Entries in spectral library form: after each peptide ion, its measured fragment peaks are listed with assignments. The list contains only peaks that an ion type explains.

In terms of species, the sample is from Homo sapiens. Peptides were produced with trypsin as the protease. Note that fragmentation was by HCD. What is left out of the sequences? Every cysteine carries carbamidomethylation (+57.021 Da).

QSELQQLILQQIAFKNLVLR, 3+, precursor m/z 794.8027
175.119 | 0.18 (y1)
188.103 | 0.12 (a2)
198.088 | 0.14 (b2-H2O)
199.072 | 0.12 (b2-NH3)
216.099 | 0.26 (b2)
242.150 | 0.38 (int LQ)
257.125 | 0.23 (int QQ)
327.131 | 0.20 (b3-H2O)
328.114 | 0.32 (b3-NH3)
345.142 | 0.30 (b3)
355.235 | 0.15 (int QLI)
370.209 | 0.29 (int LQQ)
387.273 | 0.09 (y3)
440.215 | 0.14 (b4-H2O)
441.199 | 0.35 (b4-NH3)
458.228 | 0.15 (b4)
480.804 | 0.11 (y8++)
483.294 | 0.18 (int LQQL)
500.356 | 0.08 (y4)
568.275 | 0.10 (b5-H2O)
569.259 | 0.18 (b5-NH3)
601.377 | 0.15 (y10++)
614.400 | 0.32 (y5)
656.894 | 0.24 (y11-NH3++)
665.407 | 0.22 (y11++)
696.331 | 0.15 (b6-H2O)
697.321 | 0.24 (b6-NH3)
721.948 | 0.69 (y12++)
742.495 | 0.28 (y6)
778.491 | 0.64 (y13++)
778.992 | 0.67 (y13++ isotope)
788.802 | 1.00 (parent-H2O+++)
809.416 | 0.19 (b7-H2O)
810.409 | 0.25 (b7-NH3)
835.033 | 0.61 (y14++)
889.566 | 0.37 (y7)
899.063 | 0.66 (y15++)
899.563 | 0.90 (y15++ isotope)
922.505 | 0.24 (b8-H2O)
954.582 | 0.41 (y16-NH3++)
960.605 | 0.88 (y8)
963.091 | 0.47 (y16++)
1019.635 | 0.26 (y17++)
1035.585 | 0.10 (b9-H2O)
1073.688 | 0.42 (y9)
1084.155 | 0.21 (y18++)
1127.674 | 0.12 (y19++)
1201.746 | 0.43 (y10)
1329.809 | 0.28 (y11)
1442.892 | 0.26 (y12)
Est. probability: 99%

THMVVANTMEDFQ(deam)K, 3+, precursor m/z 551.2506
110.071 | 0.30 (immonium H)
120.080 | 0.47 (immonium F)
129.102 | 0.63 (y1-H2O)
130.086 | 0.29 (y1-NH3)
147.112 | 0.41 (y1)
186.086 | 0.12 (int AN)
203.120 | 0.21 (int MV-CO)
216.097 | 0.10 (int NT)
221.101 | 0.11 (b2-H2O)
231.115 | 0.18 (int MV)
239.113 | 0.90 (b2)
258.144 | 0.31 (y2-H2O)
269.105 | 0.11 (int HM)
276.154 | 0.20 (y2)
277.117 | 0.17 (int FQ(deam))
352.143 | 0.10 (b3-H2O)
368.175 | 0.09 (int HMV)
370.152 | 0.93 (b3)
392.143 | 0.11 (int EDF)
423.221 | 0.46 (y3)
469.220 | 0.90 (b4)
498.208 | 0.10 (y8-H2O++)
538.248 | 0.54 (y4)
568.288 | 0.73 (b5)
639.326 | 0.39 (b6)
649.279 | 0.39 (y5-H2O)
667.290 | 1.00 (y5)
753.367 | 0.17 (b7)
798.330 | 0.47 (y6)
995.403 | 0.11 (y8-H2O)
1066.451 | 0.10 (y9-H2O)
Est. probability: 99%